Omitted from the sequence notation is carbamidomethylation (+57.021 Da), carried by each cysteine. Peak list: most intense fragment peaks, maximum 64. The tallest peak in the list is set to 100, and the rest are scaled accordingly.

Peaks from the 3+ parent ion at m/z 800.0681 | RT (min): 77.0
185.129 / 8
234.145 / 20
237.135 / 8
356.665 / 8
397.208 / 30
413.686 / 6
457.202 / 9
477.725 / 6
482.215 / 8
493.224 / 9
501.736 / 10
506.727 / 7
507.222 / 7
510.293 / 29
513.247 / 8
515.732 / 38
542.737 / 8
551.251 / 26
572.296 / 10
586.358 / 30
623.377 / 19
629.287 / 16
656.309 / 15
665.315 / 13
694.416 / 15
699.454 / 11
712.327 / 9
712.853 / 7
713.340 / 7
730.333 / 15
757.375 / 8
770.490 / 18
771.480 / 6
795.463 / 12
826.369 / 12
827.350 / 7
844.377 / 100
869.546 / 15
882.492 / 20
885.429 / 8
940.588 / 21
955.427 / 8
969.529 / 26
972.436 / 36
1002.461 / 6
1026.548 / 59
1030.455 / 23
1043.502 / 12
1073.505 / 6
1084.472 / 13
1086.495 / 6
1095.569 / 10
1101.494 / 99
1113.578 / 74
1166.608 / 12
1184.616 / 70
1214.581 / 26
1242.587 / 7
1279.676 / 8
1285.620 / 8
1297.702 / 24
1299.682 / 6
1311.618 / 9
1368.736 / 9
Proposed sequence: HVMNFTNWAIASGSSTALLYSK (secure)
Mods: none
Share of listed intensity explained: 75%
Order taken from the database: H1-V2, M3-N4, S21-K22
Ion assignments: internal AI = 185.129 | y2 = 234.145 | b2 = 237.135 | b6-H2O++ = 356.665 | y3 = 397.208 | b7-H2O++ = 413.686 | b4 = 482.215 | b8-H2O++ = 506.727 | b8-NH3++ = 507.222 | y4 = 510.293 | b8++ = 515.732 | b9-NH3++ = 542.737 | b9++ = 551.251 | y5 = 623.377 | b5 = 629.287 | y6 = 694.416 | b6-H2O = 712.327 | b6 = 730.333 | y7 = 795.463 | b7-H2O = 826.369 | b7-NH3 = 827.350 | b7 = 844.377 | y8 = 882.492 | y9 = 969.529 | a8 = 1002.461 | y10 = 1026.548 | b8 = 1030.455 | a9 = 1073.505 | b9-NH3 = 1084.472 | y11-H2O = 1095.569 | b9 = 1101.494 | y11 = 1113.578 | y12-H2O = 1166.608 | y12 = 1184.616 | b10 = 1214.581 | b11 = 1285.620 | y13 = 1297.702 | y14 = 1368.736

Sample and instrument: The sample is from Homo sapiens. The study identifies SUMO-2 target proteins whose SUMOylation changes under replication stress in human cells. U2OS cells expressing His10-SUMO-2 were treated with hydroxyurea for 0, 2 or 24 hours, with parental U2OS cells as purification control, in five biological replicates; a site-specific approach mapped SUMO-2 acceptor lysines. Sample details: strain: U2OS; treatment: hydroxyurea; time: 24 h; extract: His10-SUMO-2 conjugate purification (denaturing). Proteolysis was carried out with trypsin. The experiment used HCD for fragmentation.